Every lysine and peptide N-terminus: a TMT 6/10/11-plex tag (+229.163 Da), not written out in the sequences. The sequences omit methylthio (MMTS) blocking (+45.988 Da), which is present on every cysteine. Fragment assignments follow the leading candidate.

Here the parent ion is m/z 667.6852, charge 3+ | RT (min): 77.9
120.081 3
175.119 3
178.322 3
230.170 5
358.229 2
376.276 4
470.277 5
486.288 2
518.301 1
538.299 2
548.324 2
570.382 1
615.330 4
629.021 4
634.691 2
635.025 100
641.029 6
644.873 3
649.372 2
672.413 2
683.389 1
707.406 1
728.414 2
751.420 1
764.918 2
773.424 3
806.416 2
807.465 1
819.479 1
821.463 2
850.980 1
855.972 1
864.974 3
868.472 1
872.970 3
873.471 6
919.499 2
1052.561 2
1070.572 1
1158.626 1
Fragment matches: 175.119 = y1 +R, 538.299 = y4 +YLS, 518.301 = y8++, 358.229 = b1 +Q, 486.288 = b2 +Q, 615.330 = b3 +E, 728.414 = b4 +L, 806.416 = y6-NH3, 919.499 = y7-NH3, 644.873 = y11-H3PO4++, 773.424 = y13-H3PO4++, 868.472 = b6-H3PO4, 683.389 = b10-H3PO4++, 764.918 = b11-H3PO4++, 821.463 = b12-H3PO4++, 864.974 = b13-H3PO4++, 635.025 = p-H3PO4+++, 230.170 = whole tag
Possible sequences: {"QQELAS(ph)VLREYLSR": "99%"}
Mods: phosphorylation on S6; Precursor error: +2.1 ppm; Matched intensity: 73%; Taxon: Mus musculus; Precursor neutral mass: 2000.034 Da

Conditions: Taxon: Mus musculus. The sample: strain: C57BL/6J; material: quadriceps muscle; extract: TiO2 phosphopeptide enrichment (acetyl-lysine flow-through); sex: male; mixed groups: young, aged, aged + Corylin, pooled reference. Protease: trypsin. The instrument in this experiment was Orbitrap Fusion Lumos.